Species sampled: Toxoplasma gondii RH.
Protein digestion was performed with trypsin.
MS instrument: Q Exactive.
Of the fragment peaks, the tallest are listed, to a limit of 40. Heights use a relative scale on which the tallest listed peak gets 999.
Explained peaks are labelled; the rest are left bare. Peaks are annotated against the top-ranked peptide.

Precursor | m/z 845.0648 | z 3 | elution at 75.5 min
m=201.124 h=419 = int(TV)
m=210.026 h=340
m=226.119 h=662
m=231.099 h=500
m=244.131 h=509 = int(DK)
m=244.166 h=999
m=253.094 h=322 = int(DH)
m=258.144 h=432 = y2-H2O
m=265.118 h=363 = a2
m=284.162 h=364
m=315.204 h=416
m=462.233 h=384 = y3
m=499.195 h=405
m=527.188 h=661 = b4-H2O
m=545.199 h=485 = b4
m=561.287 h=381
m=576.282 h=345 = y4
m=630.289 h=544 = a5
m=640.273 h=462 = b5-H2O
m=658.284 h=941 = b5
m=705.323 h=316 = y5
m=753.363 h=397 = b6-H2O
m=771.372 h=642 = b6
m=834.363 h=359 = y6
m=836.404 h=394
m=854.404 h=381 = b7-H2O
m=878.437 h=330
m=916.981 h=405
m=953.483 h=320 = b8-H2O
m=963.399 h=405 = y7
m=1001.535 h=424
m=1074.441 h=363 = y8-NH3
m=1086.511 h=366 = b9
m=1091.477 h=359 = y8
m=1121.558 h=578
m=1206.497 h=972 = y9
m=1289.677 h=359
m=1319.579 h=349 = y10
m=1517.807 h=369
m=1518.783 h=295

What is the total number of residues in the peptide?
Peptide length = 20 residues.

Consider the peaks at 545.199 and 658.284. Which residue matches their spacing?
With a residue mass of 113.084, leucine or isoleucine (L/I) matches the gap of 113.085.

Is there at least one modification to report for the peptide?
No, nothing to report.

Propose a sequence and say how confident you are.
EYDHLITVDKIDQEEENWEK (confidence 99%)